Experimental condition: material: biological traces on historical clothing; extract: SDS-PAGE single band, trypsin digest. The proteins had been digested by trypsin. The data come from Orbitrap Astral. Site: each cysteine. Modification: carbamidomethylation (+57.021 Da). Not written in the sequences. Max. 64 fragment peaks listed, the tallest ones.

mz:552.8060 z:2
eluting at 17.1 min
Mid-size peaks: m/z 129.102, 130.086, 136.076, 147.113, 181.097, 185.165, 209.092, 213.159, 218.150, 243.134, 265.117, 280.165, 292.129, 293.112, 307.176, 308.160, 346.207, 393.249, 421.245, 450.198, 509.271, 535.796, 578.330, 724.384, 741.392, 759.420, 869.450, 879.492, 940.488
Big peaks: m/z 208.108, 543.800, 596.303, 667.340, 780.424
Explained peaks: 147.113 -> y1 +K; 218.150 -> y2 +A; 346.207 -> y3 +Q; 509.271 -> y4 +Y; 596.303 -> y5 +S; 667.340 -> y6 +A; 780.424 -> y7 +L; 879.492 -> y8 +V; 129.102 -> y1-H2O; 130.086 -> y1-NH3; 208.108 -> b2-H2O; 209.092 -> b2-NH3; 307.176 -> b3-H2O; 308.160 -> b3-NH3; 421.245 -> b4-NH3; 578.330 -> b6-H2O; 741.392 -> b7-H2O; 869.450 -> b8-H2O; 940.488 -> b9-H2O; 543.800 -> p-H2O++; 185.165 -> internal VL-CO; 213.159 -> internal VL; 292.129 -> internal YQ; 450.198 -> internal ASYQ; 136.076 -> imm Y
Putative peptide: QPVLASYQAK
ID confidence: 0.99
Close rivals: none found
Mods: none; Theoretical neutral mass: 1103.5975 Da; Bonds covered: 8 of 9; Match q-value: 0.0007; Precursor neutral mass: 1103.597 Da; Residues whose order the peaks leave open: Q1-P2